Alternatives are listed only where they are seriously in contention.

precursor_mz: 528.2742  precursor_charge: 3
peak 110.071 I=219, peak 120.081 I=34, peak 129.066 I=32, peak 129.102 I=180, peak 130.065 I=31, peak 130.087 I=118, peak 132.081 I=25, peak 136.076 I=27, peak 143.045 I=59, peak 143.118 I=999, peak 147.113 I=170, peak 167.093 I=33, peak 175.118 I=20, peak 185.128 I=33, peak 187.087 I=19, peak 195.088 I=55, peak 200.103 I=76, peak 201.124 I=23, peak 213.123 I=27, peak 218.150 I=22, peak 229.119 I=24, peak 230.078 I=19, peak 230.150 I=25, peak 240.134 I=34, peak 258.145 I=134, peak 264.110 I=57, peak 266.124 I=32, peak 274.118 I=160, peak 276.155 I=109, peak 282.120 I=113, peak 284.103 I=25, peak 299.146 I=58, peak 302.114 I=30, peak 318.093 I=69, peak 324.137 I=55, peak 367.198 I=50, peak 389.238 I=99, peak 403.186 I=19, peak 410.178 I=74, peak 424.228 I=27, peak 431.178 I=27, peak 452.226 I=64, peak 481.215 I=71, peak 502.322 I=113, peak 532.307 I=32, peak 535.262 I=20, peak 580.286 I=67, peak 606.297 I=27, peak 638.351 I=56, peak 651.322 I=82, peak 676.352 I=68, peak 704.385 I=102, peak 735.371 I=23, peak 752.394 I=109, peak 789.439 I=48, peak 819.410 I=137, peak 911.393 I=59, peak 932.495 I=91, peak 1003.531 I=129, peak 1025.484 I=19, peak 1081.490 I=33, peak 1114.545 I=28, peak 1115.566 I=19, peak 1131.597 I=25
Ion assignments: 147.113 [y1+]; 276.155 [y2+]; 389.238 [y3+]; 502.322 [y4+]; 704.385 [y6+]; 819.410 [y7+]; 932.495 [y8+]; 1003.531 [y9+]; 1131.597 [y10+]; 735.371 [y13++]; 201.124 [b2+]; 258.145 [b3+]; 452.226 [b4+]; 580.286 [b5+]; 651.322 [b6+]; 1081.490 [b10+]; 129.102 [y1-H2O+]; 130.087 [y1-NH3+]; 240.134 [b3-H2O+]; 230.150 [a3+]; 424.228 [a4+]; 318.093 [internal DSD]; 431.178 [internal LDSD]; 110.071 [imm(H)]
First choice: ISGH[Carbamidomethyl]QALDSDILEK (55%); or [Carbamidomethyl]-ISGHQALDSDILEK (10%); or something unlisted (35%)
These differ only in where the modification sits.
Observed mass: 1581.801 Da

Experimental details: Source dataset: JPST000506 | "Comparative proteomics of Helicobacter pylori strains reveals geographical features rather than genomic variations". Recorded for this sample: organism: Helicobacter pylori. The peptides result from digestion with trypsin.